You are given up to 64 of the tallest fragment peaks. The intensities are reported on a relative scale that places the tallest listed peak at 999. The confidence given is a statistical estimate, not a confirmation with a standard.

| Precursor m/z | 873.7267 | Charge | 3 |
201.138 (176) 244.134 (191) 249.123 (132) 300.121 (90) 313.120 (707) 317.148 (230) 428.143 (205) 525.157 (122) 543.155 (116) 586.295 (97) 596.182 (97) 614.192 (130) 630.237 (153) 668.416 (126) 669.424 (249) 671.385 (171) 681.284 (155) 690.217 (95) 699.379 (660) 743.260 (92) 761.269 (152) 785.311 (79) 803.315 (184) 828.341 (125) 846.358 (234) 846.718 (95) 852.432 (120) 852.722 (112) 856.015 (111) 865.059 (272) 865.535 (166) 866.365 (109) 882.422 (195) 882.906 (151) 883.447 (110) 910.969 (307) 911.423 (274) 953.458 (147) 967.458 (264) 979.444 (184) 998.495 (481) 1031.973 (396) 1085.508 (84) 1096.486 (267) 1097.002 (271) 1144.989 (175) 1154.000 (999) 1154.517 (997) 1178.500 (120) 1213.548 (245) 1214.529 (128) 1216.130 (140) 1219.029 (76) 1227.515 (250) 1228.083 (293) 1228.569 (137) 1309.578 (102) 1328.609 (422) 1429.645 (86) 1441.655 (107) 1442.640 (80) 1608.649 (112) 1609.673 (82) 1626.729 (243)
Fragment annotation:
ion	m/z
y2-CH4SO	249.12
int. PSD	300.12
y2	313.12
y3	428.14
b5	586.30
int. PSDSQD	630.24
a6	671.39
b6	699.38
b16 2+	882.42
b8	883.45
b18 2+	967.46
b9	998.50
b19 2+	1031.97
b10	1085.51
y10	1178.50
b22-NH3 2+	1219.03
b12	1328.61
Best hit: SLDRNLPSDSQDLGQHGLEEDFM(+15.99)
Probability: 99%
Chemical formula: C108H167N31O43S
Bond coverage: 12 of 22
Measured neutral mass: 2618.158 Da
Residues the ladder does not order: S1-N5, P7-S8, Q11-D12, G14-H16, G17-L18, F22-M23

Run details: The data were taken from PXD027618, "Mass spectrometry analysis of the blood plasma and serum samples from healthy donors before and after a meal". Source species: Homo sapiens. Healthy donors gave serum before a meal and 3, 5, 7 and 9 h after a meal to follow how microbiota-derived (non-human) peptides in the bloodstream change over time after food intake. Serum peptidomes were searched against a combined human and human-microbiota protein database. Measurement was carried out with no protease digestion. MS used: Q Exactive HF.